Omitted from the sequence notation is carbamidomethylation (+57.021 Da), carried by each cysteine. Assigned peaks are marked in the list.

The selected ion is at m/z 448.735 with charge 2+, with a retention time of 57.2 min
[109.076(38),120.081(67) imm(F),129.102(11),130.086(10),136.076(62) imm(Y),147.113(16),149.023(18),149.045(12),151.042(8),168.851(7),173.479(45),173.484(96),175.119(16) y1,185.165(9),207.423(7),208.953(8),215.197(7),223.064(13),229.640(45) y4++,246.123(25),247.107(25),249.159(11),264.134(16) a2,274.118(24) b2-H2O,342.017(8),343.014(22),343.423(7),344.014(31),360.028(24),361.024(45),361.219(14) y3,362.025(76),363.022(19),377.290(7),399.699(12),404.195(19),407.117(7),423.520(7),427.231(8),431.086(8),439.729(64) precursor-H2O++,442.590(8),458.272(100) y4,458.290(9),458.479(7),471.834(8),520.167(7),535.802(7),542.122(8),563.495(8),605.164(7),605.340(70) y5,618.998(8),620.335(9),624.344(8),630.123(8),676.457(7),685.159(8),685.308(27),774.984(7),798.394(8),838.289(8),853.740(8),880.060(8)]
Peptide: QYFPSVR
Assignment confidence: very likely, 85%
Modified residues: none
Chemical formula: C42H61N11O11
Calculated monoisotopic mass: 895.4552 Da
Matched intensity: 36%
Protein's organism: Chlamydomonas reinhardtii

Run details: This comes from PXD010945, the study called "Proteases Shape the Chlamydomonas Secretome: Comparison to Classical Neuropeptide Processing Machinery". The sample was sourced from Chlamydomonas reinhardtii. Sample details: material: soluble secretome of mating gametes; extract: SDS-PAGE gel slice, tryptic digest. Digestion protease: trypsin. Fragmentation: HCD; instrument: Orbitrap Fusion.